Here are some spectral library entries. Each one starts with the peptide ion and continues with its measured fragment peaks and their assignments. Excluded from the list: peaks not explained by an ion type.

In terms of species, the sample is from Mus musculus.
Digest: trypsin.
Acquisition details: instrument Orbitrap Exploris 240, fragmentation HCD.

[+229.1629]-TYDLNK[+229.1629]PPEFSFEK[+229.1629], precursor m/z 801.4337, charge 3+
136.074 6 imm. Y
195.110 4 internal PP
227.099 4 internal PE
230.166 100 tag ion
303.218 6 a1
324.150 4 internal PPE
331.213 13 b1
376.270 22 y1
466.278 4 a2
494.274 7 b2
505.311 12 y2
585.383 5 internal LNK[+229.1629]
597.341 30 b6²⁺
605.312 12 y8²⁺
609.299 58 b3
645.867 6 b7²⁺
652.377 12 y3
722.379 12 b4
739.406 25 y4
758.911 12 b9²⁺
783.938 5 y9²⁺
808.426 4 a5
836.421 23 b5
886.472 21 y5
897.500 7 y11²⁺
998.486 8 y6-NH3
1015.513 7 y6
1036.549 15 y13²⁺
1112.563 28 y7
1165.681 6 a6
1191.606 5 y8-H2O
1193.676 9 b6
1209.615 67 y8
Estimated probability: 0.99

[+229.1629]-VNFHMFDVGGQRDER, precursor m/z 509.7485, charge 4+
110.070 100 imm. H
112.085 3 imm. R-NH3
120.079 20 imm. F
158.090 3 y1-NH3
175.116 20 y1
230.167 5 tag ion
263.099 2 internal FD
286.147 2 y2-H2O
287.131 2 y2-NH3
301.239 2 a1
304.157 38 y2
329.234 7 b1
364.203 7 b4²⁺
394.138 4 internal MFD
415.281 4 a2
419.182 3 y3
443.275 30 b2
458.726 11 y8²⁺
516.239 3 y9²⁺
560.768 5 b7²⁺
562.347 26 a3
589.771 5 y10²⁺
590.341 38 b3
655.291 7 y11²⁺
699.404 2 a4
727.397 5 b4
800.352 5 y7-NH3
899.421 2 y8-NH3
1014.447 2 y9-NH3
Estimated probability: 0.99

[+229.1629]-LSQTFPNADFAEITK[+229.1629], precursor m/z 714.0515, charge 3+
120.079 90 imm. F
173.089 2 internal AE-CO
184.105 7 internal PN-CO
186.084 4 internal NA
191.115 4 internal FA-CO
201.084 7 internal AE
212.100 32 internal PN
215.136 4 internal IT
219.109 5 internal FA
230.166 21 tag ion
235.104 5 internal DF-CO
263.098 5 internal DF
283.136 14 internal PNA
301.109 3 internal NAD
315.254 3 a1
334.135 4 internal ADF
343.249 8 b1
348.149 3 internal FAE
376.270 38 y1
398.161 54 internal PNAD
430.280 9 b2
459.306 3 y2-H2O
477.316 89 y2
530.342 6 a3
540.326 4 b3-H2O
545.227 6 internal PNADF
558.336 30 b3
590.398 45 y3
616.262 2 internal PNADFA
631.388 15 a4
641.372 24 b4-H2O
659.382 80 b4
701.428 7 y4-H2O
719.438 35 y4
778.453 33 a5
788.437 20 b5-H2O
790.475 25 y5
806.447 100 b5
937.540 7 y6
1017.539 7 b7
1052.565 5 y7
1088.577 3 b8
1186.578 5 b9-NH3
1203.600 25 b9
Estimated probability: 0.99

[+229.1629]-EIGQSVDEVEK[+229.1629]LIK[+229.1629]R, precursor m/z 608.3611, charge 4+
175.116 51 y1
186.084 10 internal GQ
230.166 74 tag ion
331.213 17 a1
359.207 72 b1
372.600 25 y5³⁺
444.295 13 a2
448.636 29 y7³⁺
472.290 50 b2
491.650 59 y8³⁺
515.343 15 y2-NH3
529.310 77 b3
529.992 10 y9³⁺
549.884 9 y5-NH3²⁺
558.398 11 y5²⁺
592.025 11 y11³⁺
603.856 13 precursor-H2O⁴⁺
604.106 27 precursor-NH3⁴⁺
604.355 26 precursor-NH3⁴⁺+i
614.404 16 y6-NH3²⁺
622.917 21 y6²⁺
628.425 10 y3-NH3
629.372 29 a4
653.715 14 y13³⁺
657.367 89 b4
672.450 25 y7²⁺
691.409 18 y14³⁺
726.386 35 b5-H2O
728.463 15 y8-NH3²⁺
736.970 45 y8²⁺
744.396 73 b5
785.969 27 y9-NH3²⁺
794.482 100 y9²⁺
844.016 27 y10²⁺
879.021 10 y11-NH3²⁺
887.530 38 y11²⁺
958.487 47 b7
971.559 9 y13-NH3²⁺
980.069 33 y13²⁺
1087.527 16 b8
Estimated probability: 0.99

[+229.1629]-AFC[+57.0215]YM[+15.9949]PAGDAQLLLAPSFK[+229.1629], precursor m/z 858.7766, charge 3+
120.079 2 imm. F
136.074 9 imm. Y
141.100 5 internal PA-CO
169.095 5 internal PA
199.177 4 internal LL-CO
200.100 5 internal AQ
214.152 3 internal QL-CO
226.115 5 internal PAG
227.172 5 internal LL
230.166 16 tag ion
242.146 4 internal QL
244.089 5 internal AGD
301.202 3 b1
315.125 3 internal DAQ
341.140 38 internal PAGD
354.213 5 y4²⁺
372.145 2 internal GDAQ
376.270 19 y1
412.176 8 internal PAGDA
448.269 5 b2
523.336 15 y2
540.232 17 internal PAGDAQ
608.297 19 b3
610.366 18 y3
689.406 3 y4-H2O
707.417 100 y4
743.362 6 a4
771.357 36 b4
778.453 33 y5
854.392 24 b5-CH4SO
891.534 13 y6
918.389 93 b5
1004.617 6 y7
1022.481 4 b7-CH4SO
1086.476 9 b7
1117.697 3 y8
1143.498 3 b8
1194.525 7 b9-CH4SO
1258.522 6 b9
1265.557 4 b10-CH4SO
1329.558 7 b10
1393.615 3 b11-CH4SO
1457.616 4 b11
Estimated probability: 0.99

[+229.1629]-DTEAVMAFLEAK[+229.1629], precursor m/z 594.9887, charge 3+
120.079 47 imm. F
191.115 2 internal AF-CO
203.082 2 internal MA
215.136 2 internal LE-CO
219.109 2 internal AF
230.166 12 tag ion
233.161 7 internal FL-CO
243.130 3 internal LE
261.156 2 internal FL
345.191 2 b1
376.270 27 y1
446.237 3 b2
447.306 39 y2
547.282 2 a3
558.336 9 y3-H2O
575.278 18 b3
576.346 44 y3
618.320 5 a4
646.314 71 b4
689.427 25 y4
717.385 10 a5
727.370 2 b5-H2O
745.379 100 b5
836.493 8 y5
848.424 3 a6
876.419 36 b6
907.532 3 y6
919.463 2 a7
947.454 33 b7
1066.524 2 a8
1094.518 4 b8
Estimated probability: 0.99